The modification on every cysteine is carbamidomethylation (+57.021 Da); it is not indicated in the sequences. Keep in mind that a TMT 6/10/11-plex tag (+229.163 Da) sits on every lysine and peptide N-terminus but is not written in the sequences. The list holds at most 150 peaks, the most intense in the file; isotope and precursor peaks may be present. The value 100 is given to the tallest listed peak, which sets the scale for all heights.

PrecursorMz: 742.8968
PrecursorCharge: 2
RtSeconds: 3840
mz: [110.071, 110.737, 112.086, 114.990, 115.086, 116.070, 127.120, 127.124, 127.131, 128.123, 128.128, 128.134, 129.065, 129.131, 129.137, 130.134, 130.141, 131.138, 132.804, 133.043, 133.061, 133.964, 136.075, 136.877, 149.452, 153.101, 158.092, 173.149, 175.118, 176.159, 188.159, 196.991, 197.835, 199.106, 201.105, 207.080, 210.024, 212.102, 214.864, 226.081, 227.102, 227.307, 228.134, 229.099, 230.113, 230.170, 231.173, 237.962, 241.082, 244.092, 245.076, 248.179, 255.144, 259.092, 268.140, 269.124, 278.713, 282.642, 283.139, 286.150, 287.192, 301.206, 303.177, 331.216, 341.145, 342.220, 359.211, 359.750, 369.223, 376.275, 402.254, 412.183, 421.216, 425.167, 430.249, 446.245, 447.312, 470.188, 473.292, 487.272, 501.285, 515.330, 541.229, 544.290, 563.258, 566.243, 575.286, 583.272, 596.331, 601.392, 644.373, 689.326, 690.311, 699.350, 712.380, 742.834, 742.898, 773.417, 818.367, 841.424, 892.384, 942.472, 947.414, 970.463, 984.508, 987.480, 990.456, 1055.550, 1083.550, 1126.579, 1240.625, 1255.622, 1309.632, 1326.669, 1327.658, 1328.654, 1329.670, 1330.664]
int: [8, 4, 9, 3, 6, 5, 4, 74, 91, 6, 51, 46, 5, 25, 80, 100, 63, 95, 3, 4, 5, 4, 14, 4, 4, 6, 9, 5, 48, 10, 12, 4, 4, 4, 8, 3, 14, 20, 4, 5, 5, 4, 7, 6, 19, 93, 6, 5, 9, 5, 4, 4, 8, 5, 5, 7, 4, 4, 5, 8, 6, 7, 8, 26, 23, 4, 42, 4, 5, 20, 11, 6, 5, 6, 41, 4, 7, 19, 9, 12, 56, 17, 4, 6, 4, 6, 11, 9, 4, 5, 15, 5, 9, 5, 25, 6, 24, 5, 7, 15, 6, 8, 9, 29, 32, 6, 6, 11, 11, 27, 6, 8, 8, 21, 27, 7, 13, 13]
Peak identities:
175.118	y1 +R
303.177	y2 +Q
515.330	y4 +LV
644.373	y5 +E
773.417	y6 +E
984.508	y8 +PN
1055.550	y9 +A
1126.579	y10 +A
359.211	b1 +E
430.249	b2 +A
501.285	b3 +A
712.380	b5 +PN
841.424	b6 +E
970.463	b7 +E
1083.550	b8 +L
158.092	y1-17
286.150	y2-17
331.216	a1
402.254	a2
473.292	a3
942.472	a7
742.898	prec^2+
283.139	internal APN
341.145	internal PNE
412.183	internal APNE
470.188	internal PNEE
583.272	internal PNEEL
112.086	Imm-R-17
230.170	intact tag
127.120	reporter
127.124	reporter
127.131	reporter
128.123	reporter
128.128	reporter
128.134	reporter
129.131	reporter
129.137	reporter
130.134	reporter
130.141	reporter
131.138	reporter
231.173	intact tag isotope
Sequence: EAAPNEELVQR
Certainty: firm
Lower-ranked matches: n/a
Calculated mass: 1483.7834 Da
Bond coverage: 9 of 10
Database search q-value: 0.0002
Protein match: tRNA-splicing endonuclease subunit Sen2 (TSEN2, Q8NCE0)
Species: Homo sapiens
Neutral mass: 1483.779 Da

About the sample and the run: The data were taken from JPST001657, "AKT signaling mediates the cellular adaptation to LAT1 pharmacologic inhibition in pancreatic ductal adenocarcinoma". Sample from Homo sapiens. The study asks how pancreatic cancer cells adapt to pharmacologic inhibition of the amino acid transporter LAT1. MIA PaCa-2 cells were treated with the LAT1 inhibitor JPH203, and a second experiment combined it with the AKT inhibitor MK-2206. Each experiment is one TMT-multiplexed set: the phosphoproteomics set was enriched by IMAC and run as several fractions, and the combination set was run as two runs. The sample: strain: MIA PaCa-2; material: cells. The digesting enzyme was trypsin. The peptides were measured on Q Exactive.